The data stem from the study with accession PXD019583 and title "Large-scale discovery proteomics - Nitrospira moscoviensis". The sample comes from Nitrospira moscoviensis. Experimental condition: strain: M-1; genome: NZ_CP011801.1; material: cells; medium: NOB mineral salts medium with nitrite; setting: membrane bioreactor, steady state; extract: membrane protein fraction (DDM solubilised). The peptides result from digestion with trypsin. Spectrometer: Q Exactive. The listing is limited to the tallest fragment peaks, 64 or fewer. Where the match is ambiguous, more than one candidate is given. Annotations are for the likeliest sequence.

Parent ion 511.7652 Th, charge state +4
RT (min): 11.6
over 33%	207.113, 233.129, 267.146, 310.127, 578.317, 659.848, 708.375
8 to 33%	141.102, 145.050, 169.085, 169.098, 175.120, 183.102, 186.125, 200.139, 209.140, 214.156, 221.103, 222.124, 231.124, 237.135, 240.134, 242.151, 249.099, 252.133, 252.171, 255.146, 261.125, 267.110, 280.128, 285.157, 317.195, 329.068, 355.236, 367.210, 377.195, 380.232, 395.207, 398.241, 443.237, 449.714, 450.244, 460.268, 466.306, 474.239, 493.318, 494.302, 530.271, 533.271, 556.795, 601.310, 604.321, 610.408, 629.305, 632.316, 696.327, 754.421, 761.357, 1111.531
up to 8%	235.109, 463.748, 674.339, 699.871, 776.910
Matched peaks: y1 +R 175.120, y5 443.237, y5++ 222.124, y8 +PTI 754.421, y12++ 578.317, y13++ +Y 659.848, y14++ +P 708.375, y15++ +H 776.910, b2 +AY 235.109, b5 +KEH 629.305, y2-NH3 255.146, b4-H2O 474.239, a2 207.113, a5 601.310, internal-IGGG 285.157, internal-KEH-H2O 377.195, internal-KEH 395.207
Match: AYKEHPYGTSRPTIGGGPR
How sure: 90%
Calculated mass: 2043.0286 Da
Explained intensity: 43%
Bonds covered: 8 of 18
From protein: Uncharacterized protein (NITMOv2_1456, A0A0K2GAA6)
Protein positions: 129-147
Observed mass: 2043.032 Da
Probable second peptide in the scan: GKHVNVHEGDWVR [z=3] - b2 186.125, y3 460.268, y5 632.316, y6 761.357, y9 1111.531